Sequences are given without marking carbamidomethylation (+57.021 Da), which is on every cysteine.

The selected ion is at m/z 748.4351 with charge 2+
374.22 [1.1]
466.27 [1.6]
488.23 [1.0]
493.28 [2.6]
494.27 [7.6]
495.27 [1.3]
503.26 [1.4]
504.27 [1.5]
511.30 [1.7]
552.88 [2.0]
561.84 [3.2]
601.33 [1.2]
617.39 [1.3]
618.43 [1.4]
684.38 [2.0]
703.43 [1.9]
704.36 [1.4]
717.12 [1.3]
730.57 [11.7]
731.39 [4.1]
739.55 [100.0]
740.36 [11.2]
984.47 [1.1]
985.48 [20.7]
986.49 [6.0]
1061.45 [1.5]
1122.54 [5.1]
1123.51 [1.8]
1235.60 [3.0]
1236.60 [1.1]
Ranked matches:
1) QK(+4)IHPTSVISGYR(+6) (prob. 0.99)
Mods: a SILAC label on K2 and a heavy SILAC label on R13
Chemical formula: C60[13C]6H104[2H]4N20O19
Calculated monoisotopic mass: 1494.8552 Da
Precursor mass error: +0.3 ppm
Explained intensity: 77%
Backbone bonds with an ion: 6 of 12
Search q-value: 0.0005
Protein match: T-complex protein 1 subunit alpha (TCP1, P17987)
Residues: 110-122
Taxon: Homo sapiens
Precursor neutral mass: 1494.856 Da
Residues the ladder does not order: P5-V8, S10-R13
Ions assigned:
488.23 y4
601.33 y5 +I
985.48 y9
1122.54 y10 +H
561.84 y10++
1235.60 y11 +I
684.38 y12++ +K(+4)
552.88 y10-H2O++
494.27 b4-NH3
739.55 precursor-H2O++
495.27 b4-NH3 13C
986.49 y9 13C
1123.51 y10 13C
1236.60 y11 13C

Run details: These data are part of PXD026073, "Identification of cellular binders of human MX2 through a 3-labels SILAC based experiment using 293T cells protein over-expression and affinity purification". In terms of species, the sample is from Homo sapiens. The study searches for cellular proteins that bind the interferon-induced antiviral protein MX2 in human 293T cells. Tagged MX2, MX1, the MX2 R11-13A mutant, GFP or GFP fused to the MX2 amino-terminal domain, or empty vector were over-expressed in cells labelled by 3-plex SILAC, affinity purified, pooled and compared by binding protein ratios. Conditions of this sample: strain: 293T; material: cell lysate; extract: streptavidin affinity purification. enzyme=trypsin. MS used: LTQ Orbitrap Velos. The fragment scans are low resolution (about ±0.5 m/z).